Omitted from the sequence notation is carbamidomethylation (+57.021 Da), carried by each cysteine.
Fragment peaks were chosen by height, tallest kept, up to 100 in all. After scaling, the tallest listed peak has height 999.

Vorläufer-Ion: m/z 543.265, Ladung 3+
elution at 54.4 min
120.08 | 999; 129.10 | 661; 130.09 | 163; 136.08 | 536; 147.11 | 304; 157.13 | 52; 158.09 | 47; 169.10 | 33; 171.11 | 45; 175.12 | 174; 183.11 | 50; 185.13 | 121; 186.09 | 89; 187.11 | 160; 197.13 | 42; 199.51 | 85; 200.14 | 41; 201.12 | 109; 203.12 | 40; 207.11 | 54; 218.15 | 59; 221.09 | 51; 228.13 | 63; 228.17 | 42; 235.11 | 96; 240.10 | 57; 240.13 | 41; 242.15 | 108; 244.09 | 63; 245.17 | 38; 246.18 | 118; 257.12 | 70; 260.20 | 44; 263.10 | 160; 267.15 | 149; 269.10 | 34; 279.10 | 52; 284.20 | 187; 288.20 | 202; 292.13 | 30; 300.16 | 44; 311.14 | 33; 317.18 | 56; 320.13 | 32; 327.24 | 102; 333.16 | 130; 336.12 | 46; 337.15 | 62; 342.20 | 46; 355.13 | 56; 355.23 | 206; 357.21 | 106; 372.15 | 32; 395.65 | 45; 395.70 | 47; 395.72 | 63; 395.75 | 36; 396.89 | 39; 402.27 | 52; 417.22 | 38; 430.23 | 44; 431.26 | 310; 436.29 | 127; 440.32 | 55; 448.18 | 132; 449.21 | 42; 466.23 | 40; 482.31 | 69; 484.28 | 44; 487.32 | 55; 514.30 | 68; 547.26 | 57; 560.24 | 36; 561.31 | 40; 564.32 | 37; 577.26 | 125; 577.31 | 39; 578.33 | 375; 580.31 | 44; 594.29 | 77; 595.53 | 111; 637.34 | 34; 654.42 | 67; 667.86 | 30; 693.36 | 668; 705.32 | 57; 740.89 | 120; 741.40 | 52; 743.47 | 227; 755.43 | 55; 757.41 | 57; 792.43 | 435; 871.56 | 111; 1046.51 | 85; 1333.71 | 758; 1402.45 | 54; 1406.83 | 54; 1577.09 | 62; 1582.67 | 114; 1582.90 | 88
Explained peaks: [(147.11, "y1"), (246.18, "y2"), (431.26, "y4"), (578.33, "y5"), (693.36, "y6"), (792.43, "y7"), (171.11, "b2"), (449.21, "b4"), (577.26, "b5"), (705.32, "b6"), (129.10, "y1-18"), (130.09, "y1-17"), (228.17, "y2-18"), (357.21, "y3-17"), (561.31, "y5-17"), (560.24, "b5-17"), (320.13, "DFG internal"), (333.16, "FGQ internal"), (336.12, "GYD internal"), (372.15, "DQQ internal"), (448.18, "DFGQ internal"), (120.08, "F immonium"), (136.08, "Y immonium")]
Proposed sequence: IGYDQQMVDFGQVK
Est. probability: 99%
PTMs: none; Elemental formula: C72H110N18O23S; Explained intensity: 46%; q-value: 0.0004; Protein: (R)-2-hydroxyglutaryl-CoA dehydratase subunit beta (hgdB, A0A0B7GRP3); Observed mass: 1626.773 Da; Order not shown by the fragments: I1-G2, Y3-D4, G11-Q12
Likely co-fragmented peptide: DVKDLIALAK (2+), giving y2 218.15, y4 402.27, y7 743.47, b7 755.43, y8 871.56

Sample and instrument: Sample details: organism: Treponema phagedenis; material: cell pellet. For digestion, trypsin was used. Acquisition instrument: Q Exactive.